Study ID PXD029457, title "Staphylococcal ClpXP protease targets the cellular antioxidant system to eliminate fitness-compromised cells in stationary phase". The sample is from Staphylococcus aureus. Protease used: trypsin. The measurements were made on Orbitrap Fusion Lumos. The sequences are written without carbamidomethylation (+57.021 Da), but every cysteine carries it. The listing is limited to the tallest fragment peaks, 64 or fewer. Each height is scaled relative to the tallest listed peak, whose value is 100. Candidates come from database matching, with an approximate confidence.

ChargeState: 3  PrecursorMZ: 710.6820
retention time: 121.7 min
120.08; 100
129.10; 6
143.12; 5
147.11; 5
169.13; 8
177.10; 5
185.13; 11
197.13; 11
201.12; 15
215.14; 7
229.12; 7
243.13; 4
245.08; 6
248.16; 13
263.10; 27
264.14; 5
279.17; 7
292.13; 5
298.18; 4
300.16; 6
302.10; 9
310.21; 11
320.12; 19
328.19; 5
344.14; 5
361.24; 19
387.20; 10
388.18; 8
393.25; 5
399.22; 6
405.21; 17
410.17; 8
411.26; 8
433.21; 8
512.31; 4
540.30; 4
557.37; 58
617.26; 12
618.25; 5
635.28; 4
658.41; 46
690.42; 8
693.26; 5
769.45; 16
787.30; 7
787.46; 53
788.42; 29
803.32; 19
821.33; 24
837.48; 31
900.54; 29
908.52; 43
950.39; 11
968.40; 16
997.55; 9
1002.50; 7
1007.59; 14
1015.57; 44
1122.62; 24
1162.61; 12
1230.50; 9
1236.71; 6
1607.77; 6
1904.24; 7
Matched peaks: 147.11 y1; 248.16 y2; 361.24 y3; 557.37 y5; 658.41 y6; 787.46 y7; 900.54 y8; 1015.57 y9; 292.13 b2; 405.21 b3; 821.33 b7; 968.40 b8; 1230.50 b10; 129.10 y1-H2O; 769.45 y7-H2O; 997.55 y9-H2O; 387.20 b3-H2O; 388.18 b3-NH3; 617.26 b5-H2O; 618.25 b5-NH3; 803.32 b7-H2O; 950.39 b8-H2O; 264.14 a2; 169.13 internal-PV-CO; 197.13 internal-PV; 201.12 internal-LD-CO; 215.14 internal-LT; 229.12 internal-LD; 243.13 internal-IE; 245.08 internal-DE; 263.10 internal-FD; 298.18 internal-TPV; 302.10 internal-DEG; 310.21 internal-PVL; 344.14 internal-LDD; 410.17 internal-FFD; 411.26 internal-TPVL; 120.08 Imm-F
Assignment: QYLDDEGFFDIETPVLTK - 0.99
Elemental formula: C98H144N20O33
Calculated mass: 2129.0205 Da
Precursor error: +1.7 ppm
Share of listed intensity explained: 70%
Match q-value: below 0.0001
Source protein: Aspartate--tRNA ligase (aspS, P67014)
Organism: Staphylococcus aureus
Observed mass: 2129.024 Da